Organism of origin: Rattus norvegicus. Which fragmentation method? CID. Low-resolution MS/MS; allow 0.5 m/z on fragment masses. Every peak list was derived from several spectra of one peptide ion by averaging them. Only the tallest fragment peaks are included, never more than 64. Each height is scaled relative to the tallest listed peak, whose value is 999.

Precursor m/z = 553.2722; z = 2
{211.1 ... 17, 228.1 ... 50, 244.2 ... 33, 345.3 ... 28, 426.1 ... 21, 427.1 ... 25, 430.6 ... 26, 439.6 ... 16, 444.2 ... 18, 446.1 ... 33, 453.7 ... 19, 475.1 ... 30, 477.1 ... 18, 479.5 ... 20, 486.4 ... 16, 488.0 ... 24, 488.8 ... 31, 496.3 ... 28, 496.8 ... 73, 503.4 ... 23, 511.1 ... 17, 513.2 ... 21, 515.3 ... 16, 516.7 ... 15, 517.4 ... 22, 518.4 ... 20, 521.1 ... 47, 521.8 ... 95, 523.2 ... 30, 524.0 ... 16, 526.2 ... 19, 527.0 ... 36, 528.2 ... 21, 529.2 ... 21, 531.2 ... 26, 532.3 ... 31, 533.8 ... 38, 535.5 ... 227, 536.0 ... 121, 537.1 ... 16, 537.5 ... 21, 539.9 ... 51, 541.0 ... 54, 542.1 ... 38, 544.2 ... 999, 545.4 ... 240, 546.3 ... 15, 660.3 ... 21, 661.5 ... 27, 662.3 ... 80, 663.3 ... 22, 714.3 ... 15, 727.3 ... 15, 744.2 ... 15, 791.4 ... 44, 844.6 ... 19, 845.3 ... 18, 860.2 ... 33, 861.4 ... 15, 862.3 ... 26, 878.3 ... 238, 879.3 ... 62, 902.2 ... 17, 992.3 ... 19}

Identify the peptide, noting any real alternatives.
LNSETDTTPK
How sure: 99%
Lower-ranked matches: nothing close

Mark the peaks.
228.1	b(2)
244.2	y(2)
345.3	y(3)
426.1	b(4)-18
427.1	b(4)-17
446.1	y(4)
496.8	y(9)^2
544.2	precursor-18^2
660.3	b(6)
662.3	y(6)
663.3	y(6) iso1
791.4	y(7)
862.3	b(8)
878.3	y(8)
879.3	y(8) iso1